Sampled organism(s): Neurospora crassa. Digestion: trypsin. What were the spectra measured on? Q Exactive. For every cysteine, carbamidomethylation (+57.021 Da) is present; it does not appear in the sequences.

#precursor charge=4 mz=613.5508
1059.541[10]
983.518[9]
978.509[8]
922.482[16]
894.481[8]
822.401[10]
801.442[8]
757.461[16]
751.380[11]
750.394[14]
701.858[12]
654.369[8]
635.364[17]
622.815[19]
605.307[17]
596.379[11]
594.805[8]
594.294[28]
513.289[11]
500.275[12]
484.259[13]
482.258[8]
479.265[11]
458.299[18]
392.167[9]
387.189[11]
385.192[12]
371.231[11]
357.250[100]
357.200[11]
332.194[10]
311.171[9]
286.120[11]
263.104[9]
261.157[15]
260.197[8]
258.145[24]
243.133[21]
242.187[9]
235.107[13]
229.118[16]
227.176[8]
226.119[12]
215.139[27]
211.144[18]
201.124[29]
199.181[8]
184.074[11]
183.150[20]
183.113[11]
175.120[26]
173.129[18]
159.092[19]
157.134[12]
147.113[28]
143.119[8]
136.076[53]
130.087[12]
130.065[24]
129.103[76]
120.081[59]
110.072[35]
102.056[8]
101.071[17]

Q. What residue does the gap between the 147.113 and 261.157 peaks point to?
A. Measured gap 114.044 versus residue mass 114.043: a match to asparagine (N).

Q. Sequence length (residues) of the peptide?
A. It has 21 residues.

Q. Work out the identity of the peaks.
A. [(129.103, "y1-18"), (120.081, "immonium F"), (136.076, "immonium Y"), (110.072, "immonium H"), (147.113, "y1"), (594.294, "y5"), (622.815, "b11^2"), (159.092, "immonium W"), (101.071, "immonium Q"), (605.307, "b5"), (922.482, "b8"), (261.157, "y2"), (130.087, "y1-17"), (751.380, "b13^2"), (479.265, "y4"), (822.401, "y7"), (1059.541, "b9"), (332.194, "y3"), (894.481, "a8")]

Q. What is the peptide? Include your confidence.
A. RLDYGIGFHQGWAQDIDFANK
Certainty: 99%